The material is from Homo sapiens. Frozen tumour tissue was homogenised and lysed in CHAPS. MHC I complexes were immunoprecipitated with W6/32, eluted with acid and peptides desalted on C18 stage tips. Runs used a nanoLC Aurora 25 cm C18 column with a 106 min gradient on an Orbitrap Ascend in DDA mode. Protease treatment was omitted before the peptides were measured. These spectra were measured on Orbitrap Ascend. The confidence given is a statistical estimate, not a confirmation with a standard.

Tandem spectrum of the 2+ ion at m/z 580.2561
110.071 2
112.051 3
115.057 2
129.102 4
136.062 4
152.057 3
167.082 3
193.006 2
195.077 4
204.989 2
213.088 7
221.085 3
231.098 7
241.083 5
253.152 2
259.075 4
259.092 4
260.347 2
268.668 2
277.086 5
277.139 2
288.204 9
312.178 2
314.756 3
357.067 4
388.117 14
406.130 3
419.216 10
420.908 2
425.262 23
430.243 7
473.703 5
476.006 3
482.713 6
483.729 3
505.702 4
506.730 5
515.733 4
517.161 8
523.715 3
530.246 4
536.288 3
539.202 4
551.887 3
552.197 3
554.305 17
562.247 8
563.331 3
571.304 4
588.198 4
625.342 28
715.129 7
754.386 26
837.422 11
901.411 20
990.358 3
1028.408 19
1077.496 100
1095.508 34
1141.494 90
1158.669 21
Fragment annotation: {"y(2)": 288.204, "y(3)": 425.262, "y(4)": 554.305, "y(5)": 625.342, "y(6)": 754.386, "y(7)": 901.411, "y(8)++": 515.733, "b(2)": 259.092, "b(3)": 406.130, "b(8)": 1028.408, "y(4)-H2O": 536.288, "y(7)-CH4SO": 837.422, "y(8)-H2O++": 506.730, "b(2)-H2O": 241.083, "b(3)-H2O": 388.117, "b(4)-H2O": 517.161, "b(5)-H2O": 588.198, "b(8)-H2O++": 505.702, "a(2)": 231.098, "immonium H": 110.071}
Rank 1: EEM[Oxidation]EAEHRL [99%]
Mods: oxidation on M3
Elemental formula: C46H74N14O19S
Theoretical neutral mass: 1158.4975 Da
Mass error: +0.1 ppm
Explained intensity: 36%
Backbone bonds with an ion: 8 of 8
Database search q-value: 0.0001
From protein: DNA polymerase delta catalytic subunit (POLD1, P28340)
Protein's organism: Homo sapiens